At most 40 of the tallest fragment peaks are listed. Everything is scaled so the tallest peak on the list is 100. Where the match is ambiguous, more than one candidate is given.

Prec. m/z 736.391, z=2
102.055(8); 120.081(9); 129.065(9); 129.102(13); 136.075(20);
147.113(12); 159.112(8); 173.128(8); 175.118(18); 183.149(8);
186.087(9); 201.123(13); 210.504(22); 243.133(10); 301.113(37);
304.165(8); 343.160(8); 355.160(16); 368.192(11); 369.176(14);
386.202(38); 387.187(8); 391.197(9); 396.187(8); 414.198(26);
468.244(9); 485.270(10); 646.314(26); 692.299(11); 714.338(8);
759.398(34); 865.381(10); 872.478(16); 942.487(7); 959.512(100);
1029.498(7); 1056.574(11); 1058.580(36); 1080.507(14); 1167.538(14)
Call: AGGDLVSILNQQEK
ID confidence: 0.99
Lower-ranked matches: none
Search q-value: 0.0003; Observed mass: 1470.767 Da; Residues the ladder does not order: A1-G2, N10-E13
What each peak is:
  147.11 y1
  646.31 y5
  759.40 y6
  872.48 y7
  959.51 y8
  1058.58 y9
  129.07 b2
  186.09 b3
  301.11 b4
  414.20 b5
  129.10 y1-H2O
  386.20 y3-H2O
  387.19 y3-NH3
  942.49 y8-NH3
  396.19 b5-H2O
  173.13 int. SI-CO
  201.12 int. SI
  343.16 int. GGDL
  102.06 Imm-E

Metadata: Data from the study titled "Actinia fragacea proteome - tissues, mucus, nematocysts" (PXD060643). The sample originates from Actinia fragacea. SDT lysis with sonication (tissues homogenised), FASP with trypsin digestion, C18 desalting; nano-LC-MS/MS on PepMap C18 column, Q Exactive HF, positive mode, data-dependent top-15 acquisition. Proteins were digested with trypsin. For these measurements the instrument was Q Exactive HF.